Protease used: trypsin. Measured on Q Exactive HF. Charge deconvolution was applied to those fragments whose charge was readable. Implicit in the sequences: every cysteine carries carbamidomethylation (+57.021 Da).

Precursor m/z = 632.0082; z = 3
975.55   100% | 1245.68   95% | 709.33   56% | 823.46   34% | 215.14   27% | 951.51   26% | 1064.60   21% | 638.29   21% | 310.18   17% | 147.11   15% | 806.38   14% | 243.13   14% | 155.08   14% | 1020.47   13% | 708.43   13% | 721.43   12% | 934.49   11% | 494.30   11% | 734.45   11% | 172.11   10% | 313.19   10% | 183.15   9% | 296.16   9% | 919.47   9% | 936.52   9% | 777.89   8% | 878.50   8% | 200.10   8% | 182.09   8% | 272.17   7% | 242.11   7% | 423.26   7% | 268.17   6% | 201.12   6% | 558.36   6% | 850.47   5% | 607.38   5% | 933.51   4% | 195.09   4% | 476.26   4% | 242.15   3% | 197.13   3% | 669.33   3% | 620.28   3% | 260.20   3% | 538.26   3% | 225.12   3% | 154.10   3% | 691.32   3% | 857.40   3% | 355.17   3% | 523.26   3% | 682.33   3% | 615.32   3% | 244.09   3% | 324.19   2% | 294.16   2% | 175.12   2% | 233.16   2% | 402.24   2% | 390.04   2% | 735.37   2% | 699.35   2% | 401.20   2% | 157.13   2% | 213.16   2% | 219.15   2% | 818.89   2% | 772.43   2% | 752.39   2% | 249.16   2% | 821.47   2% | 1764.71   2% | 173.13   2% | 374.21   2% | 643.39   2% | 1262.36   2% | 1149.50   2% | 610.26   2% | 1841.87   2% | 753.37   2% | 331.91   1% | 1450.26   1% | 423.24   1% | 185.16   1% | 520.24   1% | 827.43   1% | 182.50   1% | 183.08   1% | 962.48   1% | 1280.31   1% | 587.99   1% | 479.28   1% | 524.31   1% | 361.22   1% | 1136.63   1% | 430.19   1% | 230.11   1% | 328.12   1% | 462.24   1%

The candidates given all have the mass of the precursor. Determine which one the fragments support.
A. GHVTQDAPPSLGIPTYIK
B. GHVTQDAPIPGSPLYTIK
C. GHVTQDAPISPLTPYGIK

B, peptide GHVTQDAPIPGSPLYTIK. Number of matched b and y ions: 13 for A, 16 for B and 12 for C.

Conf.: high, 98%
Fragment annotation: {"y1": 147.11, "b2": 195.09, "internal PGS": 242.11, "y2": 260.20, "internal IPG": 268.17, "b3": 294.16, "b7^2": 355.17, "internal PLY": 374.21, "y7-H2O^2": 402.24, "y9-H2O^2": 479.28, "b5": 523.26, "y4": 524.31, "internal PGSPLY": 615.32, "b6-H2O": 620.28, "b6": 638.29, "b7-H2O": 691.32, "b7": 709.33, "y6": 734.45, "b8": 806.38, "y7": 821.47, "y16^2": 850.47, "y8": 878.50, "b9": 919.47, "y9": 975.55}